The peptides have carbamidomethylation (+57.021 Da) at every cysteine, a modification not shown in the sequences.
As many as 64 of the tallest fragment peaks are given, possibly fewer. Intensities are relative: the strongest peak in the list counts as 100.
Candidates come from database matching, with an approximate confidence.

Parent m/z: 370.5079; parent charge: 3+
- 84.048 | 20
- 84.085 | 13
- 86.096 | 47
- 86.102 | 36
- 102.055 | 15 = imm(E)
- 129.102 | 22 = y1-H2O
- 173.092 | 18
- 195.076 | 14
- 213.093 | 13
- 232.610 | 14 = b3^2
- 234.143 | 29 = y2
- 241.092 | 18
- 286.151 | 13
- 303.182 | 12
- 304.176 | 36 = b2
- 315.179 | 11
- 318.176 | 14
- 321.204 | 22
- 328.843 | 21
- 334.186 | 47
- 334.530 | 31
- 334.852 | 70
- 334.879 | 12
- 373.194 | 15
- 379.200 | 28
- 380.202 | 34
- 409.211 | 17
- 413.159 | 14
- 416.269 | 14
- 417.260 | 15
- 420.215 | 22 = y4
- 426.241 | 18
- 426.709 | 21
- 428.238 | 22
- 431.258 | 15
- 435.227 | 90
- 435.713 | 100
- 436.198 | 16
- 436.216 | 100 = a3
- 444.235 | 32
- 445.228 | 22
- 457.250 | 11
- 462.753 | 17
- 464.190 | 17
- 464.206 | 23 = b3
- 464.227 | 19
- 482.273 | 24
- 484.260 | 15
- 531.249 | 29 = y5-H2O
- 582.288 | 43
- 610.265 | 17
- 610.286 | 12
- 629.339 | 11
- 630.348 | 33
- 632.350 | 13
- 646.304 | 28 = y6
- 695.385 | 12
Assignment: RFCPEADSK
Estimated confidence: moderate, 80%

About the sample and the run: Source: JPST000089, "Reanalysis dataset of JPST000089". Sample species: Homo sapiens. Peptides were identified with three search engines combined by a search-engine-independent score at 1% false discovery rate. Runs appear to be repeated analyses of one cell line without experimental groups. Cleavage enzyme: trypsin. Spectra from TripleTOF 5600.